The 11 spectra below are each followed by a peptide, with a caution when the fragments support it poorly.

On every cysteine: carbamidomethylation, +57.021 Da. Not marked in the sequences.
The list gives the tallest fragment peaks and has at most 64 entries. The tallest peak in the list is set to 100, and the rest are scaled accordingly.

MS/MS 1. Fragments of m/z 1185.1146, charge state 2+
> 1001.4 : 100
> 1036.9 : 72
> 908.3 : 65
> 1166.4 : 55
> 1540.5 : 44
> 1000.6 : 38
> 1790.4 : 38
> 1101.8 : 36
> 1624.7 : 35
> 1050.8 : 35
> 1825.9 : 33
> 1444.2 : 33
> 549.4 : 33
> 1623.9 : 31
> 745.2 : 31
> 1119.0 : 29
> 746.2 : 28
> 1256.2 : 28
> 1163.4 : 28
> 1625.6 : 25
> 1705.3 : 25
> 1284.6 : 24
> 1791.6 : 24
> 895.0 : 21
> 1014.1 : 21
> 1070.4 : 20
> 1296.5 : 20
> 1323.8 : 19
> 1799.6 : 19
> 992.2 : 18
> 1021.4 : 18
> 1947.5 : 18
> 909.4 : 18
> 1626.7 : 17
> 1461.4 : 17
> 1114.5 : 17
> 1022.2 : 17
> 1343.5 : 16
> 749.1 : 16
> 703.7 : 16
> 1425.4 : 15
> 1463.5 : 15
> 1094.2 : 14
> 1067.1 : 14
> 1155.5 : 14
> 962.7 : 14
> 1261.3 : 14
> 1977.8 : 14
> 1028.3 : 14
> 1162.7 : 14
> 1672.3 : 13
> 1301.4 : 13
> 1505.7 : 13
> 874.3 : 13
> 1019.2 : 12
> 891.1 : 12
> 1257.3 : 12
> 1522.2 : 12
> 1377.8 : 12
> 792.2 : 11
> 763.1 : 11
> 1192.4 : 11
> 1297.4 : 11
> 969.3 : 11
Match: ALLAPISYDESTSLYSINLGNK 0.90
Calculated monoisotopic mass: 2368.2162 Da
Mass error: -0.7 ppm
Intensity explained: 35%
Measured neutral mass: 2368.215 Da
Peak identities:
745.2,y7
908.3,y8
909.4,y8 M+1
1001.4,y18 2+
1021.4,y9
1036.9,y19 2+
1192.4,y11-NH3
1261.3,b12
1296.5,y12
1297.4,y12 M+1
1425.4,y13
1461.4,b14
1540.5,y14
1624.7,b15
1625.6,b15 M+1
1790.4,y16

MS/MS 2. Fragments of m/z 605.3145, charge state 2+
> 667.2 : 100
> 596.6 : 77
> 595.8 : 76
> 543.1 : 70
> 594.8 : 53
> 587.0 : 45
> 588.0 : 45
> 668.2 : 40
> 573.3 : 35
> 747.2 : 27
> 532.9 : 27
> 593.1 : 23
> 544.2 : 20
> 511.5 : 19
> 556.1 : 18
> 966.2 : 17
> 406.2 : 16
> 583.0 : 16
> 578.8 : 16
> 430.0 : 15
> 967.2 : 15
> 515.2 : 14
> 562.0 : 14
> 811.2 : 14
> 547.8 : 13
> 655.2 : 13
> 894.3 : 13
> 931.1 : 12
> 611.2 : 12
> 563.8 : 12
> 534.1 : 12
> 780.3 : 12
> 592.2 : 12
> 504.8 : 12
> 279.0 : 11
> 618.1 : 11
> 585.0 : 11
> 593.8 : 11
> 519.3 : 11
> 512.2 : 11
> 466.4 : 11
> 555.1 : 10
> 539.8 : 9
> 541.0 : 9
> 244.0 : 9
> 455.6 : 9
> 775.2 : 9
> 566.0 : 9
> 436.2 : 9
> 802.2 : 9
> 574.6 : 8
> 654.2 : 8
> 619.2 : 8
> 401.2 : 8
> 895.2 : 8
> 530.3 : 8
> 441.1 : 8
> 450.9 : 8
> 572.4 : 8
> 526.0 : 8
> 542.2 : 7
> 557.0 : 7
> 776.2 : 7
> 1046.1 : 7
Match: NEADIPPNALR 0.98
Calculated monoisotopic mass: 1208.6149 Da
Mass error: -0.4 ppm
Intensity explained: 31%
Measured neutral mass: 1208.614 Da
Peak identities:
244.0,b2
430.0,b4
526.0,b5-NH3
543.1,b5
544.2,b5 M+1
596.6,parent-H2O 2+
667.2,y6
668.2,y6 M+1
780.3,y7
966.2,y9

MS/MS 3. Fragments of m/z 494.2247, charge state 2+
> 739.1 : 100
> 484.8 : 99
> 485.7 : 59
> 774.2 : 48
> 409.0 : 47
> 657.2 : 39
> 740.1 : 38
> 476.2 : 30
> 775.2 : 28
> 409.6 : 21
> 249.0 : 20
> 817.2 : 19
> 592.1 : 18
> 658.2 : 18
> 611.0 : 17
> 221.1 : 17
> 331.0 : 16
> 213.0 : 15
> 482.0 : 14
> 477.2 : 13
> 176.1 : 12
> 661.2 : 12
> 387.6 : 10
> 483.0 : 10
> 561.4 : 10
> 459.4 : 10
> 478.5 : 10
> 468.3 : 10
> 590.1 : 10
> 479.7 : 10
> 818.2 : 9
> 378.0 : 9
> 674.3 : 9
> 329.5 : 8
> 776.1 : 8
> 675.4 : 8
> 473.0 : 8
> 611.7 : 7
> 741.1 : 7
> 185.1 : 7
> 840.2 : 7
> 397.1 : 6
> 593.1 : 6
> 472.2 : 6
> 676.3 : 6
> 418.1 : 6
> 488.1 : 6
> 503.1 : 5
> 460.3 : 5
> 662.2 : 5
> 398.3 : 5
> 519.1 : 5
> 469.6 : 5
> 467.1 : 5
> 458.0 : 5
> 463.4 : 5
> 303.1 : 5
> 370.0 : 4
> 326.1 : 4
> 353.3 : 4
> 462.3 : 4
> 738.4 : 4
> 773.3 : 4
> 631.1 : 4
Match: FTFSDNEK 0.90
Calculated monoisotopic mass: 986.4345 Da
Mass error: +0.3 ppm
Intensity explained: 33%
Measured neutral mass: 986.435 Da
Peak identities:
221.1,a2
249.0,b2
370.0,y6 2+
378.0,b3-H2O
484.8,parent-H2O 2+
488.1,y4-NH3
592.1,y5
593.1,y5 M+1
739.1,y6
740.1,y6 M+1
840.2,y7

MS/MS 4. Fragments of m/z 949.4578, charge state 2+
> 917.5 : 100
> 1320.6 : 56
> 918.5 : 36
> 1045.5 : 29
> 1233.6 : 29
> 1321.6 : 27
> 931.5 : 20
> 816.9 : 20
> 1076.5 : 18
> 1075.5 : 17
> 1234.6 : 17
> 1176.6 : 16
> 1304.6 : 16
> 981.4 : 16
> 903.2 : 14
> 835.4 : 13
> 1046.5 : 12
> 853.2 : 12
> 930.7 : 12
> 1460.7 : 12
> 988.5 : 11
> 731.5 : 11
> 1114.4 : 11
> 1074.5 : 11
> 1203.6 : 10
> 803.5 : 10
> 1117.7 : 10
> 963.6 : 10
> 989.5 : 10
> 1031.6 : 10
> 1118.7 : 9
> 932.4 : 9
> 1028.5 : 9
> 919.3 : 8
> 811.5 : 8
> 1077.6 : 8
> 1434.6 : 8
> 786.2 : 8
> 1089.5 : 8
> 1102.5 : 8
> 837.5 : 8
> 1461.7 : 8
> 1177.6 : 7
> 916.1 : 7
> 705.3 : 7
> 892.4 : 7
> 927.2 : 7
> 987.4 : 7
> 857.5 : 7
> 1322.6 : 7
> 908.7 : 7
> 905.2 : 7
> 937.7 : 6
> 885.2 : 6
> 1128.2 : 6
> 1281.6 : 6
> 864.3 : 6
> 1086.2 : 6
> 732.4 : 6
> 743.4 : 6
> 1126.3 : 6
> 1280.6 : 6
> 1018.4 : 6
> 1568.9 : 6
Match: FESTLSGMQPDTALAMAK 0.90
Calculated monoisotopic mass: 1896.8961 Da
Mass error: +2.6 ppm
Intensity explained: 46%
Measured neutral mass: 1896.901 Da
Peak identities:
811.5,y16 2+
835.4,b8-H2O
917.5,y9
918.5,y9 M+1
981.4,b9
1028.5,y10-NH3
1045.5,y10
1046.5,y10 M+1
1176.6,y11
1177.6,y11 M+1
1233.6,y12
1234.6,y12 M+1
1320.6,y13
1321.6,y13 M+1
1460.7,b14-H2O

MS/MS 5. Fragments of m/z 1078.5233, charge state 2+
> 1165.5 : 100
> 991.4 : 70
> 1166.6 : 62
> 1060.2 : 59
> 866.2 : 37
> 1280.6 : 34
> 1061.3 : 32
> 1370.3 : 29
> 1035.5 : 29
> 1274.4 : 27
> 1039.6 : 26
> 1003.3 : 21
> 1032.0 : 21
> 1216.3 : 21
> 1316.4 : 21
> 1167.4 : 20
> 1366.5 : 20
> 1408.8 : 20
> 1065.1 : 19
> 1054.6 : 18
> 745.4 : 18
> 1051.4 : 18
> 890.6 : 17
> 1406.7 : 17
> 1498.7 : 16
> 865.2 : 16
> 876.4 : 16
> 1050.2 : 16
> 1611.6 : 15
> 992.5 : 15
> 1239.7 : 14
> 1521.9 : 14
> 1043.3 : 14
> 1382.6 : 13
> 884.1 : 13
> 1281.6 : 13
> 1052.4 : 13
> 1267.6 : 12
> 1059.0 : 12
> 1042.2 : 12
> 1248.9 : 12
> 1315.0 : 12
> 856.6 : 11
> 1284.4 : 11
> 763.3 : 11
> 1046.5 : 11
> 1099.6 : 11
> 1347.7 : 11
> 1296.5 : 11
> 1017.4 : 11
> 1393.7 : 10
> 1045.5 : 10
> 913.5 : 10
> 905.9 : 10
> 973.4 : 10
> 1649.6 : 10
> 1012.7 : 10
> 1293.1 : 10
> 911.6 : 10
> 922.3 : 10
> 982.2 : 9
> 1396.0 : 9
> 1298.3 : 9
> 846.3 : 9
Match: TELYGAQIDPPPSELGPDEK 0.90
Calculated monoisotopic mass: 2155.0321 Da
Mass error: -0.0 ppm
Intensity explained: 36%
Measured neutral mass: 2155.032 Da
Peak identities:
745.4,b7-H2O
763.3,b7
876.4,b8
973.4,b9-H2O
991.4,b9
992.5,b9 M+1
1051.4,y10-NH3
1052.4,y10-NH3 M+1
1165.5,y11
1166.6,y11 M+1
1280.6,y12
1281.6,y12 M+1
1393.7,y13
1498.7,b14
1521.9,y14
1611.6,b15
1649.6,y16

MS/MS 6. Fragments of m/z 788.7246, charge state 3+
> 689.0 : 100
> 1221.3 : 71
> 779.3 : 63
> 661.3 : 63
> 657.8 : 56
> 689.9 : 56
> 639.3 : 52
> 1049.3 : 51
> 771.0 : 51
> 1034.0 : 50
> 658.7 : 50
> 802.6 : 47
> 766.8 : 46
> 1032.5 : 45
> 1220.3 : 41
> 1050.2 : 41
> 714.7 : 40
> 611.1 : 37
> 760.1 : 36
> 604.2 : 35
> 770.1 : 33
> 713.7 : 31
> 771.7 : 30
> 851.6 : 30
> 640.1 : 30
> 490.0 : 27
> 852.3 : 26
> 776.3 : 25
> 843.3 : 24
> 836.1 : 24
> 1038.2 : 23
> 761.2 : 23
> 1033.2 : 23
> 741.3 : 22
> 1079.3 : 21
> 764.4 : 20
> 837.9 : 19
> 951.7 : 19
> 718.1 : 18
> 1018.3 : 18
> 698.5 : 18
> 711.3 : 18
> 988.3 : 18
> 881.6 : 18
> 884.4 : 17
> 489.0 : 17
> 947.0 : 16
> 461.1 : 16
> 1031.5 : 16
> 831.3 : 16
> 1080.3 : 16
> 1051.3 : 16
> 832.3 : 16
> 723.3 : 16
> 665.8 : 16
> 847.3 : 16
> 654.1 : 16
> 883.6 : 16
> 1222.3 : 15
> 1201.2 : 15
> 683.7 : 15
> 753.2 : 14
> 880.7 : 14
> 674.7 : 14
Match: VNEYSQTNIPSIWAVGDVTNR as its M+1 isotope 0.50; else VDEYSQTNIPSIWAVGDVTNR 0.40
Measured neutral mass: 2363.152 Da (M+1 peak)
Peak identities for the first candidate:
489.0,y4 or b4-NH3
604.2,y5
657.8,y12 2+
661.3,y6
714.7,y13 2+
760.1,y7
761.2,y7 M+1
766.8,b13 2+
771.7,y14 2+
802.6,b14 2+
831.3,y8
880.7,b16 2+
1038.2,b19 2+
1049.3,b9
1050.2,b9 M+1

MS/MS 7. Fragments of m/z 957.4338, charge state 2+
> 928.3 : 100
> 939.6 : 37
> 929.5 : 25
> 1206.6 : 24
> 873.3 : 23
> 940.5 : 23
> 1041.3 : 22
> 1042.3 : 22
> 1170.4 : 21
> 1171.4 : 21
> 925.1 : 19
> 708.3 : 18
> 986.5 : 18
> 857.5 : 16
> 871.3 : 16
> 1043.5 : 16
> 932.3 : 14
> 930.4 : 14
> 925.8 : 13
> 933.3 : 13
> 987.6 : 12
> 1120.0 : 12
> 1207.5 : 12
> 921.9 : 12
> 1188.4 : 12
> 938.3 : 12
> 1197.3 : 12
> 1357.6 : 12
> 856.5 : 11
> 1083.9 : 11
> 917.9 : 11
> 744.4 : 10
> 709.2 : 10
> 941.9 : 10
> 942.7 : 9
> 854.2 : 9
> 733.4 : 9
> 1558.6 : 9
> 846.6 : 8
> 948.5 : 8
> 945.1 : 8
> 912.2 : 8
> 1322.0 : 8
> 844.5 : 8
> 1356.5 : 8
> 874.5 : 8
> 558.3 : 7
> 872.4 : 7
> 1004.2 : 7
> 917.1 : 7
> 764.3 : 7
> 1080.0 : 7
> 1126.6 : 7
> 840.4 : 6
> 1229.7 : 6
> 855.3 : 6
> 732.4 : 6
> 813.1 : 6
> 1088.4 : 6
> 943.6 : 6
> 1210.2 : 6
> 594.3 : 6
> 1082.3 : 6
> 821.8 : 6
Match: LLESDWEIGYNAM[Oxidation]NDK 0.99
Calculated monoisotopic mass: 1912.8513 Da
Mass error: +0.9 ppm
Intensity explained: 43%
Measured neutral mass: 1912.853 Da
Peak identities:
558.3,b5
594.3,y5
708.3,y6
709.2,y6 M+1
744.4,b6
844.5,y14 2+
871.3,y7
872.4,y7 M+1
873.3,b7
874.5,b7 M+1
928.3,y8
948.5,parent-H2O 2+
986.5,b8
987.6,b8 M+1
1041.3,y9
1043.5,b9
1170.4,y10
1206.6,b10
1207.5,b10 M+1
1356.5,y11
1558.6,y13

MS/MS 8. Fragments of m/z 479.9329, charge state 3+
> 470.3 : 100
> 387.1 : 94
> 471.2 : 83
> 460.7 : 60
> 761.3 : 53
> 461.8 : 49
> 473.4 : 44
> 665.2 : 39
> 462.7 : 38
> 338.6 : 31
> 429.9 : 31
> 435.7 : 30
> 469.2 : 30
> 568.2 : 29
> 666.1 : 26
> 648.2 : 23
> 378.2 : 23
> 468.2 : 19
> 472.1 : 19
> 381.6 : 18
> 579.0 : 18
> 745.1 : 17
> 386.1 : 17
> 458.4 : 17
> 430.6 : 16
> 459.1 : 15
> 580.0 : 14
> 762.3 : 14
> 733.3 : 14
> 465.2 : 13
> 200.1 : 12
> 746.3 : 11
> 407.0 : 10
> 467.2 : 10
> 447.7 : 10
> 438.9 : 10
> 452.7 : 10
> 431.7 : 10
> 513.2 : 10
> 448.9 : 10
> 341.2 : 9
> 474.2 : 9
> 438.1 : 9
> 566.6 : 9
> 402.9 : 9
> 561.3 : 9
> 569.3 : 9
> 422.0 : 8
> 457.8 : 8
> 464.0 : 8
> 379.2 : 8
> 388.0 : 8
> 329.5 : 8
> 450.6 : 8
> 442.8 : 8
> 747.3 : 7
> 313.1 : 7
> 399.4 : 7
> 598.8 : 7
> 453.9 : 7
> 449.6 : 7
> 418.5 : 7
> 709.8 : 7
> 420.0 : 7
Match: SPHAVSPPPPPLNK 0.90
Calculated monoisotopic mass: 1436.7776 Da
Mass error: -0.5 ppm
Intensity explained: 28%
Measured neutral mass: 1436.777 Da
Peak identities:
329.5,b7-H2O 2+
338.6,b7 2+
381.6,y7 2+
387.1,b8 2+
418.5,y12 3+
429.9,y8 2+
435.7,b9 2+
473.4,y9 2+
568.2,y5
569.3,y5 M+1
579.0,b6
665.2,y6

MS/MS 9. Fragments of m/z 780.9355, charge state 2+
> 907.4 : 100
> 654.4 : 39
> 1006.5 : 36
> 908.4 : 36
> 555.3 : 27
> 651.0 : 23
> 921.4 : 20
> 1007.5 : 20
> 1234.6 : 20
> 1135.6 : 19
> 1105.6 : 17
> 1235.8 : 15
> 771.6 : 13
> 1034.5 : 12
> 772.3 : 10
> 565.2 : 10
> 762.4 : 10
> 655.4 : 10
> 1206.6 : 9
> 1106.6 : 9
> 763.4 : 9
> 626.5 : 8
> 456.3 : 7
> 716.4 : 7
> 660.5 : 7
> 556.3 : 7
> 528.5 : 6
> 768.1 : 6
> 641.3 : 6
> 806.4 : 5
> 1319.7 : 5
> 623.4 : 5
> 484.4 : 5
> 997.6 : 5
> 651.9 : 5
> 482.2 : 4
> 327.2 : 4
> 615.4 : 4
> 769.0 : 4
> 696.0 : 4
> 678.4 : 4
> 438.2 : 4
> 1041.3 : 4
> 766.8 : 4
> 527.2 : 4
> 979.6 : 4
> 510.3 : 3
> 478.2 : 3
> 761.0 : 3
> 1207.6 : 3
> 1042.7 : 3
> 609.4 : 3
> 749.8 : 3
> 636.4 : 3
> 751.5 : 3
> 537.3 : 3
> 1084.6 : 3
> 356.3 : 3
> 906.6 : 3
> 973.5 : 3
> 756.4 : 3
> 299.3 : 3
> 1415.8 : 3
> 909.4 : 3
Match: AVGVEVVPSQLSFTK 0.99
Calculated monoisotopic mass: 1559.8559 Da
Mass error: +0.3 ppm
Intensity explained: 57%
Measured neutral mass: 1559.856 Da
Peak identities:
299.3,a4
327.2,b4
438.2,b5-H2O
456.3,b5
482.2,y4
537.3,b6-H2O
555.3,b6
556.3,b6 M+1
636.4,b7-H2O
654.4,b7
655.4,b7 M+1
696.0,y13 2+
751.5,b8
907.4,y8
908.4,y8 M+1
1006.5,y9
1007.5,y9 M+1
1105.6,y10
1106.6,y10 M+1
1234.6,y11
1235.8,y11 M+1

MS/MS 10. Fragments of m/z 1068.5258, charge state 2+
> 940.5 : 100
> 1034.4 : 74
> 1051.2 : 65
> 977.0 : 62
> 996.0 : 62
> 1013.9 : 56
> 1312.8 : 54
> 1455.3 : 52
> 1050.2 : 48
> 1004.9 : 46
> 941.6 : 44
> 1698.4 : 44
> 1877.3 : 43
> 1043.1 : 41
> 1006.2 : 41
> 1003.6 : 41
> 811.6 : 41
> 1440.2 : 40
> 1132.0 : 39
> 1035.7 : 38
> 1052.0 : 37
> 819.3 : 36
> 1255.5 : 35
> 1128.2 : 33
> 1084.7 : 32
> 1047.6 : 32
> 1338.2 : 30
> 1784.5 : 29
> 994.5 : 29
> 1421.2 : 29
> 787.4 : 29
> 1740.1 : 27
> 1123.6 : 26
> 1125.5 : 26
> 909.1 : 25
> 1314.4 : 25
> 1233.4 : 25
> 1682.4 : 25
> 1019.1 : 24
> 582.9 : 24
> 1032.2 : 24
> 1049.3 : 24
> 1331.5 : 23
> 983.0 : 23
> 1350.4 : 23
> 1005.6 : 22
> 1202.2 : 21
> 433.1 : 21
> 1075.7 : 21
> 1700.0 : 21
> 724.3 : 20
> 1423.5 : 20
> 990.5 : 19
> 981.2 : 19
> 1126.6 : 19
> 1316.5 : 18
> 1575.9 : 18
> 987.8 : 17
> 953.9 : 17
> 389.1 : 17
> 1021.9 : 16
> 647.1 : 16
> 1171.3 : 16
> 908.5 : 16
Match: GKAPITQQLADESDEDYKK 0.90
Calculated monoisotopic mass: 2135.0382 Da
Mass error: -0.6 ppm
Intensity explained: 14%
Measured neutral mass: 2135.037 Da
Peak identities:
940.5,y16 2+
990.5,b10-H2O
1123.6,b11
1128.2,y9
1423.5,y12-NH3
1440.2,y12
1698.4,b16

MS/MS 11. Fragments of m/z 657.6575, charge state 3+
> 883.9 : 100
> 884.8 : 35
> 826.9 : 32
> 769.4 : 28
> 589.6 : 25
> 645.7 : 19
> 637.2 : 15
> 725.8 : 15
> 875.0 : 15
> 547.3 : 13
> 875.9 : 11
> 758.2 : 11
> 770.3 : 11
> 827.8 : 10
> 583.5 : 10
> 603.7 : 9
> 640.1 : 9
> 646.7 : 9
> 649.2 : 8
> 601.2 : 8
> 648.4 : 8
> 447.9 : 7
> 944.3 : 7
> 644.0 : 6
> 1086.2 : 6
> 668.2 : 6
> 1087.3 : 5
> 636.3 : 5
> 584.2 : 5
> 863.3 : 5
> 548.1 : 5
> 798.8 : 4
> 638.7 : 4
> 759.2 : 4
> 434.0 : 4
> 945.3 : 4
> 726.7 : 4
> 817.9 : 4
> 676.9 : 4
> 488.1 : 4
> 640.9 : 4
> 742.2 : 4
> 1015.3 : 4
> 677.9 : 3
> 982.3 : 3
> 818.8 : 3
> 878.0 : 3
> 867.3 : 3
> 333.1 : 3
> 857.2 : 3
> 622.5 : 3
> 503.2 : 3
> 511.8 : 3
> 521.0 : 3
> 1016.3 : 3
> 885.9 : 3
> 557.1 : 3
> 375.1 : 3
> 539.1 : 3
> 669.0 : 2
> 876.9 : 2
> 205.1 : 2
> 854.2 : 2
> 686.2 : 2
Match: GFNDSDELAQHGVILGGNK 0.99
Calculated monoisotopic mass: 1969.9494 Da
Mass error: +0.7 ppm
Intensity explained: 48%
Measured neutral mass: 1969.951 Da
Peak identities:
205.1,b2
375.1,y4
434.0,b4
447.9,y9 2+
488.1,y5
511.8,y10 2+
547.3,y11 2+
589.6,y17 3+
601.2,y6
603.7,y12 2+
725.8,y14 2+
769.4,y15 2+
826.9,y16 2+
875.0,y17-H2O 2+
883.9,y17 2+

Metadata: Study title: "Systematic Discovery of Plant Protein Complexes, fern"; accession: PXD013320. Organism of origin: Ceratopteris richardii. Protease used: trypsin. Spectra were acquired on Orbitrap Fusion. Fragments were measured at unit resolution, so match them within 0.5 m/z.